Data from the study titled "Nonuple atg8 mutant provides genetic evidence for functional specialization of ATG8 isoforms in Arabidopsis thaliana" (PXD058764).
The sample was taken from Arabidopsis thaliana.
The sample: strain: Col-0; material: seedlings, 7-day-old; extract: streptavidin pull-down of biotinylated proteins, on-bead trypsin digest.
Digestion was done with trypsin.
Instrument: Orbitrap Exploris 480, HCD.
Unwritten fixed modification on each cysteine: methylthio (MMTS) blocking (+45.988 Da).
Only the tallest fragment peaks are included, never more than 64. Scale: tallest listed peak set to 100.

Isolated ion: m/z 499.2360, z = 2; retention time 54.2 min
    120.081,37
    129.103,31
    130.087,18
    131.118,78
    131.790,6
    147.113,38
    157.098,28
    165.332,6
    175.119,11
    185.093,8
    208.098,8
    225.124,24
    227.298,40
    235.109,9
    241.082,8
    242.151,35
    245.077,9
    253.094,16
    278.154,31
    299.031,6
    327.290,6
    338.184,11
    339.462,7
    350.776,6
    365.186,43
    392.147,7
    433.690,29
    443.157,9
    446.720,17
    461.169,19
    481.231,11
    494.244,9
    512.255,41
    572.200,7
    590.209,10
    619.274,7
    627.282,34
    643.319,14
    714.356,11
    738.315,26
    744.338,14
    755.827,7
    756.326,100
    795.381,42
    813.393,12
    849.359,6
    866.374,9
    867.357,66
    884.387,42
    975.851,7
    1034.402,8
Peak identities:
- y1 +K, 147.113
- y2 +M, 278.154
- y3 +S, 365.186
- y4 +F, 512.255
- y5 +D, 627.282
- y6 +E, 756.326
- y7 +Q, 884.387
- b2 +LQ, 242.151
- y1-H2O, 129.103
- y1-NH3, 130.087
- y4-H2O, 494.244
- y6-H2O, 738.315
- y7-H2O, 866.374
- y7-NH3, 867.357
- y7-H2O++, 433.690
- b2-NH3, 225.124
- internal FS, 235.109
- internal ED, 245.077
- internal EDF, 392.147
- Imm-F, 120.081
Call: LQEDFSMK (prob. 99%)
PTMs: none
Error: -1.2 ppm
Intensity explained: 59%
Bond coverage: 7 of 7
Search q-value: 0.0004
From protein: Flavonol-3-O-rhamnosyltransferase (UGT78D1, Q9S9P6)
Position in protein: 429-436
Precursor neutral mass: 996.457 Da